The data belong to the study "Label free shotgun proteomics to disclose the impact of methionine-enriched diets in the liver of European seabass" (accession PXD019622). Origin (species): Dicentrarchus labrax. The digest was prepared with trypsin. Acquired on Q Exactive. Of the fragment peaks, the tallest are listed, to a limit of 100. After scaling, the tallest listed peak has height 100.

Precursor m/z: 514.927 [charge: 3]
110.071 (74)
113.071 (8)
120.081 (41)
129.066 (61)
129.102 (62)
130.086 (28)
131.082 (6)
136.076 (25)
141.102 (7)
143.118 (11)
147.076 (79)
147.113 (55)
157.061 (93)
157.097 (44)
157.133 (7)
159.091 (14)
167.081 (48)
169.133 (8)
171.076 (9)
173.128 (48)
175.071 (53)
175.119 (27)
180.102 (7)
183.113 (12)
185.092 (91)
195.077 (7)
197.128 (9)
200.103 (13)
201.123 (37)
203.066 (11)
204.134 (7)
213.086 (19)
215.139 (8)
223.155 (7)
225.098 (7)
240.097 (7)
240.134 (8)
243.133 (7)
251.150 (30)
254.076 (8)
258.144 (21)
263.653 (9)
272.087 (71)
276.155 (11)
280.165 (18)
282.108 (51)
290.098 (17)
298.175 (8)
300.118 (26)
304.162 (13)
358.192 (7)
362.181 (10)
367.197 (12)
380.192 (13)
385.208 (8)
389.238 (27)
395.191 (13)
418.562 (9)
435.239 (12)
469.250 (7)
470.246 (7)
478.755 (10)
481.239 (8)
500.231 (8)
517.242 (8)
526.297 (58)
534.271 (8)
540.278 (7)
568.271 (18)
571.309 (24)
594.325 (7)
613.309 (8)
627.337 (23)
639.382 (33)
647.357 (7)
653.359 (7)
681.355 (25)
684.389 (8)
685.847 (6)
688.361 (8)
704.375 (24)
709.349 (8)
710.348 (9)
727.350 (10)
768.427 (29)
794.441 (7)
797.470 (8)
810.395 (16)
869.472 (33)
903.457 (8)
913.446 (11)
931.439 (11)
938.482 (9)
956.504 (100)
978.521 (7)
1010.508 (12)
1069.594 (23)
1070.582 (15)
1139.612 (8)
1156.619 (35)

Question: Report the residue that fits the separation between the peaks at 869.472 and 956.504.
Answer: Delta = 87.032; match: serine (S) (residue mass 87.032).

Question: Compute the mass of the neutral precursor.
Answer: Applying (m/z − 1.00728) × 3 yields 1541.759 Da.

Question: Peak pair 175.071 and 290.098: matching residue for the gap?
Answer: The spacing comes out at 115.027. That corresponds to aspartate (D), residue mass 115.027.

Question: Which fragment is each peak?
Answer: 147.113 [y1] | 276.155 [y2] | 389.238 [y3] | 526.297 [y4] | 263.653 [y4^2] | 639.382 [y5] | 768.427 [y6] | 869.472 [y7] | 435.239 [y7^2] | 956.504 [y8] | 478.755 [y8^2] | 1069.594 [y9] | 1156.619 [y10] | 627.337 [y11^2] | 418.562 [y11^3] | 175.071 [b2] | 290.098 [b3] | 129.102 [y1-H2O] | 130.086 [y1-NH3] | 258.144 [y2-H2O] | 470.246 [y8-NH3^2] | 157.061 [b2-H2O] | 272.087 [b3-H2O] | 147.076 [a2] | 157.097 [int. PS-CO] | 167.081 [int. PS-H2O] | 173.128 [int. SL-CO] | 183.113 [int. SL-H2O] | 185.092 [int. PS] | 201.123 [int. SL] | 203.066 [int. SD] | 213.086 [int. DP] | 215.139 [int. EL-CO] | 223.155 [int. LH-CO] | 243.133 [int. EL] | 251.150 [int. LH] | 280.165 [int. PSL-H2O] | 282.108 [int. SDP-H2O] | 298.175 [int. PSL] | 300.118 [int. SDP] | 362.181 [int. ELH-H2O] | 380.192 [int. ELH] | 385.208 [int. PSLS] | 481.239 [int. TELH] | 110.071 [imm H]

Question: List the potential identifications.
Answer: SSDPSLSTELHLEK
Probability: 0.99